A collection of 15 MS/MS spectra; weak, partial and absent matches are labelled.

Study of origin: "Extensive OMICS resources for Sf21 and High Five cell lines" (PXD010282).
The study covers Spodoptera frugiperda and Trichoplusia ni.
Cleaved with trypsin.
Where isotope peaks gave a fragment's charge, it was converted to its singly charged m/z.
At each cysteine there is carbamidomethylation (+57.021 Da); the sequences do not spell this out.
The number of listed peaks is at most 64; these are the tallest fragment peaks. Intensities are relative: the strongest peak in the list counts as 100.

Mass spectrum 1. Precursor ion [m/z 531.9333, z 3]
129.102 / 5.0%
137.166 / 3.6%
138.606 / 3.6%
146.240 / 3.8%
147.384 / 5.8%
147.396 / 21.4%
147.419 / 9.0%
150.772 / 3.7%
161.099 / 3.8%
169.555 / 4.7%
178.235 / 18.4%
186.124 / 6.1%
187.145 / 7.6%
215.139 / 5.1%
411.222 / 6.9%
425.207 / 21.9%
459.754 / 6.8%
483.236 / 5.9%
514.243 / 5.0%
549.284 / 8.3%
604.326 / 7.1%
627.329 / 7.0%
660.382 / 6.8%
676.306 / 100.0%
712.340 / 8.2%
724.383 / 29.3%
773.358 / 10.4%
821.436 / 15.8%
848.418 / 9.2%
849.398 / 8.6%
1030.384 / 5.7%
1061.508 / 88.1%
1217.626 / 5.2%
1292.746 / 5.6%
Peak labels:
627.329 y(5)
724.383 y(6) +P
821.436 y(7) +P
411.222 y(7)^2
676.306 b(5)
773.358 b(6) +P
129.102 y(1)-H2O
660.382 y(6)-CH4SO
First choice: RFEQDPPPPHVM[Oxidation]K
Confidence: 0.90
Taxon: Trichoplusia ni
Precursor neutral mass: 1592.778 Da

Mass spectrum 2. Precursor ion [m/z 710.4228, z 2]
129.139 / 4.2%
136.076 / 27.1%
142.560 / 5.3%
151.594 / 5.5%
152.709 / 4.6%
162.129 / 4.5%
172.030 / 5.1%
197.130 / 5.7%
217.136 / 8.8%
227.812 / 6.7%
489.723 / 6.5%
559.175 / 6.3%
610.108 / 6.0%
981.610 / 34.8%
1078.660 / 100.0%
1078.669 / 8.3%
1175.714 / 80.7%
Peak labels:
981.610 y(9)
1078.660 y(10) +P
1175.714 y(11) +P
217.136 a(2)
First choice: IMPPPILILEGAR
Confidence: 0.90
Taxon: Trichoplusia ni
Precursor neutral mass: 1418.831 Da

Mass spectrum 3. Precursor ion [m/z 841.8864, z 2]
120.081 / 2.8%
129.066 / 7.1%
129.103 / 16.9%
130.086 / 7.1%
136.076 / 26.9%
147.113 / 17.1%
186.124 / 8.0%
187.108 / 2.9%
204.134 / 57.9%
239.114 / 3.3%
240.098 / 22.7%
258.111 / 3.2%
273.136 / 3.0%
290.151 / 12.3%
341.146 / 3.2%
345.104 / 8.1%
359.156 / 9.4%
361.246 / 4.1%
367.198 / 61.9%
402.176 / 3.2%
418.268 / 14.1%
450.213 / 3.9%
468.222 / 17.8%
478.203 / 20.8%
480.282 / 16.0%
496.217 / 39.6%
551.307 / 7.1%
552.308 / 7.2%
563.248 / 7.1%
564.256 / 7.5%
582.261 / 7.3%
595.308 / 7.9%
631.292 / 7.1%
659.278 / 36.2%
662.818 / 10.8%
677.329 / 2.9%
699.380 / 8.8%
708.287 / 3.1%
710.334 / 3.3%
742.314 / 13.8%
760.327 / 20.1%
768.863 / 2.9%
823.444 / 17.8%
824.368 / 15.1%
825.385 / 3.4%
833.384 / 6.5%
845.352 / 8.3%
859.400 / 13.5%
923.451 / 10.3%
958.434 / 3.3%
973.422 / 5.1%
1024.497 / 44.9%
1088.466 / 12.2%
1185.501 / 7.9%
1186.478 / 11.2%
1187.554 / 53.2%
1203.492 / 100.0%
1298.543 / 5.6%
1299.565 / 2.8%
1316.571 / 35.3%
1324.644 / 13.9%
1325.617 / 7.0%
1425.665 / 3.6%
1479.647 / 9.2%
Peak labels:
147.113 y(1) +K
204.134 y(2) +G
367.198 y(3) +Y
480.282 y(4) +I
595.308 y(5) +D
710.334 y(6) +D
824.368 y(7) +N
923.451 y(8) +V
1024.497 y(9) +T
1187.554 y(10) +Y
662.818 y(11)^2 +H
1425.665 y(12) +T
258.111 b(2) +[Acetyl]-SQ
359.156 b(3) +T
496.217 b(4) +H
659.278 b(5) +Y
760.327 b(6) +T
859.400 b(7) +V
1088.466 b(9) +ND
1203.492 b(10) +D
1316.571 b(11) +I
1479.647 b(12) +Y
129.103 y(1)-H2O
130.086 y(1)-NH3
186.124 y(2)-H2O
187.108 y(2)-NH3
768.863 y(13)-NH3^2
240.098 b(2)-H2O
341.146 b(3)-H2O
478.203 b(4)-H2O
742.314 b(6)-H2O
1186.478 b(10)-NH3
1299.565 b(11)-NH3
468.222 a(4)
833.384 precursor-NH3^2
239.114 int TH
345.104 int NDD
402.176 int THY
136.076 immonium Y
First choice: [Acetyl]-SQTHYTVNDDIYGK
Confidence: 0.99
Taxon: Trichoplusia ni
Precursor neutral mass: 1681.758 Da

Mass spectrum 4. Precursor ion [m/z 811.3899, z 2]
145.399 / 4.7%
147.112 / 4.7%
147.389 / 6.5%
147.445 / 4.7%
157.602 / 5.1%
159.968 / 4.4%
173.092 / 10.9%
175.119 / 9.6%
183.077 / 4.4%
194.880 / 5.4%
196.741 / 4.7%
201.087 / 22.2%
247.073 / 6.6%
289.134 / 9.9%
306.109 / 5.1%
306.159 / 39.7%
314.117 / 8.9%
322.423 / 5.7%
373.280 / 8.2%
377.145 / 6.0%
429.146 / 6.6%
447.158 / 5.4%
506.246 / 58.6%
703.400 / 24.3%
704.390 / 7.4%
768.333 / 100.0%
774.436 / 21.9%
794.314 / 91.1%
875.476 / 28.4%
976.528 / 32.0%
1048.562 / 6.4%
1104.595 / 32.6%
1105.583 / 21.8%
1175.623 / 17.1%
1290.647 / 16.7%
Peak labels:
147.112 y(1) +K
373.280 y(3) +LI
703.400 y(7)
774.436 y(8) +A
875.476 y(9) +T
976.528 y(10) +T
1104.595 y(12) +GA
1175.623 y(13) +A
1290.647 y(14) +D
201.087 b(2) +EA
447.158 b(4) +MD
183.077 b(2)-H2O
314.117 b(3)-H2O
429.146 b(4)-H2O
173.092 a(2)
First choice: EAMDAGATTAGGTDLIK
Confidence: 0.99
Taxon: Trichoplusia ni
Precursor neutral mass: 1620.765 Da

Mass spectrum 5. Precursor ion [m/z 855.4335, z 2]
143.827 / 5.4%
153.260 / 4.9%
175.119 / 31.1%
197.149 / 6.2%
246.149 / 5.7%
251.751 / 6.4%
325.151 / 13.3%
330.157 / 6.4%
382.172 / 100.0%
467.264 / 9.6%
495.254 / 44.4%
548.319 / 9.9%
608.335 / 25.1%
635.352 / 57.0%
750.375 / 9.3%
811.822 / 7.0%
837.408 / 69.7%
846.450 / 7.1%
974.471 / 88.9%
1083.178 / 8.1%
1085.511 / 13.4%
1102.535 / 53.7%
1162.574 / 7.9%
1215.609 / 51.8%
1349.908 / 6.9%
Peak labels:
175.119 y(1) +R
548.319 y(4) +PYI
635.352 y(5) +S
750.375 y(6) +D
837.408 y(7) +S
974.471 y(8) +H
1102.535 y(9) +Q
1215.609 y(10) +L
325.151 b(3) +[Gln->pyro-Glu]-QVN
382.172 b(4) +G
495.254 b(5) +L
608.335 b(6) +L
1085.511 y(9)-NH3
467.264 a(5)
First choice: [Gln->pyro-Glu]-QVNGLLQHSDSPYIR
Confidence: 0.99
Precursor neutral mass: 1708.852 Da

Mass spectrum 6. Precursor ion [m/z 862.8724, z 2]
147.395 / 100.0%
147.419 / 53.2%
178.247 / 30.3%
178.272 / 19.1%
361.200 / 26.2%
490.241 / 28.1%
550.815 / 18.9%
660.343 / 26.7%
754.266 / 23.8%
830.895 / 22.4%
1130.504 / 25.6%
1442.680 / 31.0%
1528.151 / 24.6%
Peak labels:
361.200 y(2) +WR
490.241 y(3) +E
660.343 y(5) +GI
First choice: AM[Oxidation]GQQM[Oxidation]EEQGIEWR
Confidence: 0.60
Precursor neutral mass: 1723.730 Da

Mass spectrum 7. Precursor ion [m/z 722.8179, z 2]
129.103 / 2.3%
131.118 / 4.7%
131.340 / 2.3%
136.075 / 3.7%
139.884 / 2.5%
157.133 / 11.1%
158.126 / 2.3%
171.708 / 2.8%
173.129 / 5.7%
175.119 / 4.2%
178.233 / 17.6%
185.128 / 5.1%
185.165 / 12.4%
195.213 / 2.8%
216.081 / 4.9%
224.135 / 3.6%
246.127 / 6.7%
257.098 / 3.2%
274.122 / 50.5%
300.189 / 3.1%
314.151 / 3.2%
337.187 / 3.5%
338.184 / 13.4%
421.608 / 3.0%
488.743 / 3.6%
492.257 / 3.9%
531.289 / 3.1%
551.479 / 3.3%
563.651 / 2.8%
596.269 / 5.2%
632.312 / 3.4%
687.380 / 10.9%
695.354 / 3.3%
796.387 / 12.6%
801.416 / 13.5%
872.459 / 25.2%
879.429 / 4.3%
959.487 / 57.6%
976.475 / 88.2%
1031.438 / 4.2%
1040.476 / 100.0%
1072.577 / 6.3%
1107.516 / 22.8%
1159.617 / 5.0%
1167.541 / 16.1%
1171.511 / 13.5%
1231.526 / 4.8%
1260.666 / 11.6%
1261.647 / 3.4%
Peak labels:
175.119 y(1) +R
338.184 y(2) +Y
596.269 y(4) +EE
796.387 y(6) +TV
1040.476 y(8) +PM[Oxidation]
1171.511 y(9) +M
274.122 b(2) +IC
879.429 y(7)-CH4SO
976.475 y(8)-CH4SO
1107.516 y(9)-CH4SO
246.127 a(2)
136.075 immonium Y
First choice: ICMPM[Oxidation]TVEEYR
Confidence: 0.99
Precursor neutral mass: 1443.621 Da

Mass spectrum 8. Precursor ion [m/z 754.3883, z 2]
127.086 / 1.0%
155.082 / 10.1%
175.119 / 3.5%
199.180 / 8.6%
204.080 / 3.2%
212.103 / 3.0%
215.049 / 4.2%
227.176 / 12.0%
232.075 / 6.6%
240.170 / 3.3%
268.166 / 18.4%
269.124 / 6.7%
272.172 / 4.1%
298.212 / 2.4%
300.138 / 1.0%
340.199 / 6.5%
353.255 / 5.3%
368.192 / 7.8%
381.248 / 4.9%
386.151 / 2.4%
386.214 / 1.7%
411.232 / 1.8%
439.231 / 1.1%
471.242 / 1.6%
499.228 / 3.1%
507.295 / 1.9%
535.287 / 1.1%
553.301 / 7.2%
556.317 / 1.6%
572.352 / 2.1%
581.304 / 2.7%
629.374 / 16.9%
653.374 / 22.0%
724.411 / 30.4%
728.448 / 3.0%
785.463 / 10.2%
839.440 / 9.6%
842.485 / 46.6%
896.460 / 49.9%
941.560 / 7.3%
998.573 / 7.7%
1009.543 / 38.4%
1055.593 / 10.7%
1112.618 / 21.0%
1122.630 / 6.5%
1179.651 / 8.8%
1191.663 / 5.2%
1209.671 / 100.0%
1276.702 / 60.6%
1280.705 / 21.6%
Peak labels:
175.119 y(1) +R
272.172 y(2) +P
386.214 y(3) +N
556.317 y(5) +GL
653.374 y(6) +P
724.411 y(7) +A
839.440 y(8) +D
896.460 y(9) +G
1009.543 y(10) +L
1122.630 y(11) +L
1179.651 y(12) +G
1276.702 y(13) +P
232.075 b(2) +AC
386.151 b(4) +PG
553.301 y(11)-NH3^2
204.080 a(2)
127.086 int PG-CO
155.082 int PG
199.180 int LL-CO
212.103 int NP
227.176 int LL
268.166 int PGL
381.248 int PGLL
First choice: ACPGLLGDAPGLNPR
Confidence: 0.99
Precursor neutral mass: 1506.762 Da

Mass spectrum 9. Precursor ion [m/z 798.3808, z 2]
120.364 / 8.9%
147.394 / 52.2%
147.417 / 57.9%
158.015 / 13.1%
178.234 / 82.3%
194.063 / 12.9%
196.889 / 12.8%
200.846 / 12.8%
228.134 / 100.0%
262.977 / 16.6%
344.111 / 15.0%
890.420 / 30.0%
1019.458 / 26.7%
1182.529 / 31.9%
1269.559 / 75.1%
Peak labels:
890.420 y(8)
1019.458 y(9) +E
1182.529 y(10) +Y
1269.559 y(11) +S
228.134 b(2) +IN
First choice: INVSYETTSDQNPK
Confidence: 0.90
Taxon: Trichoplusia ni
Precursor neutral mass: 1594.747 Da

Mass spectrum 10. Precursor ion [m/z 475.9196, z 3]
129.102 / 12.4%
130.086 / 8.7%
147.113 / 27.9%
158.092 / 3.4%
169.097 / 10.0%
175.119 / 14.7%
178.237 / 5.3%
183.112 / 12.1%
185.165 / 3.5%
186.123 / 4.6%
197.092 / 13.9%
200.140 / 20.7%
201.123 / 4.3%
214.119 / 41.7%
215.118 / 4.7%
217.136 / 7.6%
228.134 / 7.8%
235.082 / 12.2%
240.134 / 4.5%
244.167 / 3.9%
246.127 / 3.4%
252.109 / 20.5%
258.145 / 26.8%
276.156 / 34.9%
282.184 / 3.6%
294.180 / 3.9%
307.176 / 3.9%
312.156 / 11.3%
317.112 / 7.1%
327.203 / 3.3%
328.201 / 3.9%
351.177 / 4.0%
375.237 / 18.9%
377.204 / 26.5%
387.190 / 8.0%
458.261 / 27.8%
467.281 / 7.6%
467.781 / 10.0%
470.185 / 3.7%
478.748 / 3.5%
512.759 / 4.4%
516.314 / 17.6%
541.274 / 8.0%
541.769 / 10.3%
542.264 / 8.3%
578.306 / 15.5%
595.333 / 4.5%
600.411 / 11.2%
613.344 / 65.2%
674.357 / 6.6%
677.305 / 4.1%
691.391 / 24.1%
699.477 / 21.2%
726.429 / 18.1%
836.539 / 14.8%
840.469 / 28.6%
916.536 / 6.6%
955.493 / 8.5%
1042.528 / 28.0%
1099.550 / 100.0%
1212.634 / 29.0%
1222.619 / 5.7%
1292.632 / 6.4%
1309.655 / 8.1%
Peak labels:
175.119 y(1) +R
375.237 y(3) +SI
613.344 y(5) +HT
307.176 y(5)^2
726.429 y(6) +L
840.469 y(7) +N
955.493 y(8) +D
1042.528 y(9) +S
1099.550 y(10) +G
1212.634 y(11) +L
214.119 b(2) +VN
327.203 b(3) +L
158.092 y(1)-NH3
595.333 y(5)-H2O
512.759 y(9)-H2O^2
541.274 y(10)-H2O^2
541.769 y(10)-NH3^2
1309.655 y(12)-NH3
197.092 b(2)-NH3
186.123 a(2)
183.112 int SI-H2O
200.140 int NL-CO
201.123 int SI
228.134 int NL
240.134 int LGS-H2O
258.145 int LGS
317.112 int SDN
First choice: VNLGSDNLHTSIR
Confidence: 0.99
Taxon: Trichoplusia ni
Precursor neutral mass: 1424.737 Da

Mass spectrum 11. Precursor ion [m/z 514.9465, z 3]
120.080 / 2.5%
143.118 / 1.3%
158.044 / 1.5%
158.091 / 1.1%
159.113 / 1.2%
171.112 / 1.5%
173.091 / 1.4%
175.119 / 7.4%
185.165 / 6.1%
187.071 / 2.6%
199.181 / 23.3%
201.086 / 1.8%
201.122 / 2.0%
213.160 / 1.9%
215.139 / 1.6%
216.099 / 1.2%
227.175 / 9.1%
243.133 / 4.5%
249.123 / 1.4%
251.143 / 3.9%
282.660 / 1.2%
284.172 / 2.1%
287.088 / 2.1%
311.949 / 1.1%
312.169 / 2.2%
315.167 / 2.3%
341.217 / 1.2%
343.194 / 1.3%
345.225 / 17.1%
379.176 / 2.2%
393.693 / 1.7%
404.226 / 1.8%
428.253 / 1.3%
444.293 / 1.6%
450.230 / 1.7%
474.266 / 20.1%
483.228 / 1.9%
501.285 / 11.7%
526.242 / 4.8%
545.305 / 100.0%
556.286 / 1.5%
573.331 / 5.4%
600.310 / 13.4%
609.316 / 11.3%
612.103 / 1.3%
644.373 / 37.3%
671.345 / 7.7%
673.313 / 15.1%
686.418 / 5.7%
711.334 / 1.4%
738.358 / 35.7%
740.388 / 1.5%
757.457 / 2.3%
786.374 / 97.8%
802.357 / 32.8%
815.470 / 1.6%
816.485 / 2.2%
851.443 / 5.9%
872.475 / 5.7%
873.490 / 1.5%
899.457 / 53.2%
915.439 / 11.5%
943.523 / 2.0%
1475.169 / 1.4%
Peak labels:
175.119 y(1) +R
345.225 y(3) +GL
474.266 y(4) +E
545.305 y(5) +A
644.373 y(6) +V
757.457 y(7) +L
943.523 y(9) +AD
600.310 b(5)
671.345 b(6) +A
786.374 b(7) +D
393.693 b(7)^2
899.457 b(8) +L
450.230 b(8)^2
158.091 y(1)-NH3
483.228 b(4)-H2O
143.118 int VA-CO
171.112 int VA
173.091 int AE-CO
185.165 int LV-CO
187.071 int AD
201.086 int AE
201.122 int TV
213.160 int LV
First choice: NRETVADLVAEGLR
Confidence: 0.99
Precursor neutral mass: 1541.818 Da

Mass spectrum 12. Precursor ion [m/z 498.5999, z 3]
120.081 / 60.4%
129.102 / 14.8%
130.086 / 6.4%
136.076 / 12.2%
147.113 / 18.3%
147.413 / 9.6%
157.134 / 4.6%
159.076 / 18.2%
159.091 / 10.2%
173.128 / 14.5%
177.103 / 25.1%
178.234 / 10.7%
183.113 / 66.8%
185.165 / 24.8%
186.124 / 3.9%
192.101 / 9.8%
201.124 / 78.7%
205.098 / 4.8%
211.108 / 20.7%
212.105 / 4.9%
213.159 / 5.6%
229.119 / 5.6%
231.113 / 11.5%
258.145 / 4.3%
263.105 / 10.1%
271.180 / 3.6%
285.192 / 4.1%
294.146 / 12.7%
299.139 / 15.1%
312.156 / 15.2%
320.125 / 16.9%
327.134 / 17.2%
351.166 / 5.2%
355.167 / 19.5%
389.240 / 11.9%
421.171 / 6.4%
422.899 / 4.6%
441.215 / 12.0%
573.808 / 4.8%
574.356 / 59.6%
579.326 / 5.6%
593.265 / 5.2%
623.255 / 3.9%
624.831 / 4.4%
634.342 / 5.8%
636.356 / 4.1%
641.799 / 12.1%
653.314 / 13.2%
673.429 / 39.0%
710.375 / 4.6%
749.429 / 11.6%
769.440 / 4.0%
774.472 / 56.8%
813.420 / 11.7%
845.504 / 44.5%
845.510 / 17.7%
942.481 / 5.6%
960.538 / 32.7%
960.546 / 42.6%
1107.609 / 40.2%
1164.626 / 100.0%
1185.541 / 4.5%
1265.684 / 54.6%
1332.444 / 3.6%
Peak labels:
147.113 y(1) +K
389.240 y(3) +LE
574.356 y(5) +GK
673.429 y(6) +V
774.472 y(7) +T
845.510 y(8) +A
960.538 y(9) +D
1107.609 y(10) +F
1164.626 y(11) +G
1265.684 y(12) +T
229.119 b(2) +EV
129.102 y(1)-H2O
130.086 y(1)-NH3
258.145 y(2)-H2O
573.808 y(11)-H2O^2
624.831 y(12)-NH3^2
211.108 b(2)-H2O
312.156 b(3)-H2O
201.124 a(2)
159.076 int TG
177.103 int GF-CO
186.124 int GK
205.098 int GF
263.105 int FD
285.192 int VGK
320.125 int GFD
421.171 int TGFD
120.081 immonium F
First choice: EVTGFDATVGKLEK
Confidence: 0.99
Taxon: Trichoplusia ni
Precursor neutral mass: 1492.778 Da

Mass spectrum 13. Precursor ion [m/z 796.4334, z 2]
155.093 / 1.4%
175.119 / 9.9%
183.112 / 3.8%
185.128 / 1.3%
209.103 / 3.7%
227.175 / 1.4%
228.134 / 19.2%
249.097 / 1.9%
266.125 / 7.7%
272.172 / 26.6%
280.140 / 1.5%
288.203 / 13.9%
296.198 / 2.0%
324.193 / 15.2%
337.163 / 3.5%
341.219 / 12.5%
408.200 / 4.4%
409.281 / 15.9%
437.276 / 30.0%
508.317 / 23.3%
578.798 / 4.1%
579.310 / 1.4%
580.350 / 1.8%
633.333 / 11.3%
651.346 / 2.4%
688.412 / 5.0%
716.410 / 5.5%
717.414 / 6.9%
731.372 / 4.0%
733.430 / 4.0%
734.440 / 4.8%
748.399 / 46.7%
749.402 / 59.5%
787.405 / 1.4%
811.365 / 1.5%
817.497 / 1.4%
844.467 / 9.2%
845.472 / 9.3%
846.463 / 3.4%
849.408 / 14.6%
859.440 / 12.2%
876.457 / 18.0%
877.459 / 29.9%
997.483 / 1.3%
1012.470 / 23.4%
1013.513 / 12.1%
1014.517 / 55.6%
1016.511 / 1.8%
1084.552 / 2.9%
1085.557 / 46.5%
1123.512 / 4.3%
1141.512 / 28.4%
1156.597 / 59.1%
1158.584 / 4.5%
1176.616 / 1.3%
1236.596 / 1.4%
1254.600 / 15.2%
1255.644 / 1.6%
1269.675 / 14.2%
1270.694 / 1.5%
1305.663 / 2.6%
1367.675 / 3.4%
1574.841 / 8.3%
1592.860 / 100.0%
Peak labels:
175.119 y(1) +R
288.203 y(2) +L
651.346 y(5) +AYE
748.399 y(6) +P
876.457 y(7) +Q
1013.513 y(8) +H
1084.552 y(9) +A
324.193 b(3) +[Gln->pyro-Glu]-QVL
437.276 b(4) +I
508.317 b(5) +A
716.410 b(7) +AH
844.467 b(8) +Q
633.333 y(5)-H2O
731.372 y(6)-NH3
1158.584 b(11)-NH3
579.310 b(11)-H2O^2
183.112 a(2)
296.198 a(3)
409.281 a(4)
688.412 a(7)
280.140 int AAH
337.163 int AHQ
408.200 int AAHQ
845.472 b(8) 13C
First choice: [Gln->pyro-Glu]-QVLIAAHQPAYELR
Confidence: 0.99
Precursor neutral mass: 1590.852 Da

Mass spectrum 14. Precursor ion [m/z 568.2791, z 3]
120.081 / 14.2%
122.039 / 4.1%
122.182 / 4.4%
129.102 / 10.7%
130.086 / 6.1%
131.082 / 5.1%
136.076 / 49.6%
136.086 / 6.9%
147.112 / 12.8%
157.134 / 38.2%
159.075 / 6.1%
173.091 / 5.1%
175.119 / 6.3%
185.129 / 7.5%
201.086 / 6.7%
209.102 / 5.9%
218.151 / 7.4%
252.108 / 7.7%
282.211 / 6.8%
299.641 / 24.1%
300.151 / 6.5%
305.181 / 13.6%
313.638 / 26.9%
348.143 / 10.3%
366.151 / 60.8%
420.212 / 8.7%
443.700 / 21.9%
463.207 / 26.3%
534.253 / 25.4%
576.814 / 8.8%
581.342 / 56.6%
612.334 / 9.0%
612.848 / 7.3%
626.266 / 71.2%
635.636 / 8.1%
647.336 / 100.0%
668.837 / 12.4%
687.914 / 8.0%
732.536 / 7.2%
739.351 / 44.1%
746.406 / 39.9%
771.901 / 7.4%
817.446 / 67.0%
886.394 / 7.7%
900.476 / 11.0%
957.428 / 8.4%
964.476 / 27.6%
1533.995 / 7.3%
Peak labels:
147.112 y(1) +K
305.181 y(3) +GT
420.212 y(4) +D
534.253 y(5) +N
647.336 y(6) +L
746.406 y(7) +V
817.446 y(8) +A
964.476 y(9) +M[Oxidation]
252.108 b(2) +HN
366.151 b(3) +N
463.207 b(4) +P
626.266 b(5) +Y
313.638 b(5)^2
739.351 b(6) +I
886.394 b(7) +M[Oxidation]
443.700 b(7)^2
957.428 b(8) +A
129.102 y(1)-H2O
130.086 y(1)-NH3
900.476 y(9)-CH4SO
348.143 b(3)-H2O
131.082 int GT-CO
159.075 int GT
136.076 immonium Y
First choice: HNNPYIM[Oxidation]AVLNDGTK
Confidence: 0.99
Precursor neutral mass: 1701.815 Da

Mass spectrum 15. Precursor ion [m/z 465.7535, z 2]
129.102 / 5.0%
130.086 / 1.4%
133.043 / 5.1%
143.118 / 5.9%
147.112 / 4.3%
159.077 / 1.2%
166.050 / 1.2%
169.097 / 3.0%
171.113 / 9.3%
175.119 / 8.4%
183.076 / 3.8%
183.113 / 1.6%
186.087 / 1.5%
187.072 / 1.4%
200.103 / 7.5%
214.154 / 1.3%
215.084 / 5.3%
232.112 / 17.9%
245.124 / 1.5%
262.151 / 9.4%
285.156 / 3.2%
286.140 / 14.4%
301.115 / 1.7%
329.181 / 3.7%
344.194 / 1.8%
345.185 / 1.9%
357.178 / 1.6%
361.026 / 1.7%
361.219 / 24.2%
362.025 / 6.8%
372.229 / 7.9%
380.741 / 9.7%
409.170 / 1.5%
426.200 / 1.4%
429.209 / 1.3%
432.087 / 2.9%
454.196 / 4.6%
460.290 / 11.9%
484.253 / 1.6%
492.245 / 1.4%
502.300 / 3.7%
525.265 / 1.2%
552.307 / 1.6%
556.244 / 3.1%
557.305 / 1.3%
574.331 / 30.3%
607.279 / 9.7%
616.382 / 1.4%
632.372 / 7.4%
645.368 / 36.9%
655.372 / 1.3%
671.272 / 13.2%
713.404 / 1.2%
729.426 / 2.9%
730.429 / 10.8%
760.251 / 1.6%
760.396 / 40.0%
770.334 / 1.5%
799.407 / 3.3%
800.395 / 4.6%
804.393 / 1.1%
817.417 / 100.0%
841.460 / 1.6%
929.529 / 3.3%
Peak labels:
175.119 y(1) +R
262.151 y(2) +S
361.219 y(3) +V
460.290 y(4) +V
574.331 y(5) +N
645.368 y(6) +A
760.396 y(7) +D
817.417 y(8) +G
171.113 b(2) +LG
286.140 b(3) +D
357.178 b(4) +A
245.124 y(2)-NH3
344.194 y(3)-NH3
557.305 y(5)-NH3
799.407 y(8)-H2O
800.395 y(8)-NH3
454.196 b(5)-NH3
143.118 a(2)
329.181 a(4)
159.077 int DA-CO
186.087 int AN
187.072 int DA
285.156 int ANV
301.115 int DAN
First choice: LGDANVVSR
Confidence: 0.99
Taxon: Trichoplusia ni
Precursor neutral mass: 929.492 Da